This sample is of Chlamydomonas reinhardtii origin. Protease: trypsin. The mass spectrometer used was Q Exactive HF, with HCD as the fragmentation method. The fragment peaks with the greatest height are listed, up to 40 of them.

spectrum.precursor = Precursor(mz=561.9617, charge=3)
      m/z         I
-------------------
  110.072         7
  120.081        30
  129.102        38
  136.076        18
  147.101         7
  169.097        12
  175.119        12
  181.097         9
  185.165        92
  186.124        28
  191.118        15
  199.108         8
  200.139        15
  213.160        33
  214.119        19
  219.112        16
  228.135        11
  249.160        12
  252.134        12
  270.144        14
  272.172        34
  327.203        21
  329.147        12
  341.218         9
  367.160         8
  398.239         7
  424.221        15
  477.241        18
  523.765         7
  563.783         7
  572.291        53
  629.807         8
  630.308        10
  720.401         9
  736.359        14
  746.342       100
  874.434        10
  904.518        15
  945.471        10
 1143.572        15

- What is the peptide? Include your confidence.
    VINVDPTAKPGDNSTR (prob. 99%)

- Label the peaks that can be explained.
  y(1)+ = 175.12, y(4)+ = 477.24, y(7)+ = 746.34, y(8)+ = 874.43, y(9)+ = 945.47, y(10)++ = 523.77, y(11)+ = 1143.57, y(11)++ = 572.29, y(12)++ = 629.81, y(14)++ = 736.36, b(2)+ = 213.16, b(3)+ = 327.20, y(11)-NH3++ = 563.78, a(2)+ = 185.17, int(PT-H2O) = 181.10, int(NV-CO) = 186.12, int(PT) = 199.11, int(AK) = 200.14, int(NV) = 214.12, int(IN) = 228.14, int(PTA-H2O) = 252.13, int(PTA) = 270.14, int(NVD) = 329.15, int(PTAK) = 398.24, y(12)++ iso1 = 630.31

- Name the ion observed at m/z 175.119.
  m/z 175.119 is due to y(1)+, that is, the last residue (R), charge 1+.

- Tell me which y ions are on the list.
  y1, y4, y7, y8, y9, y10, y11, y12 and y14.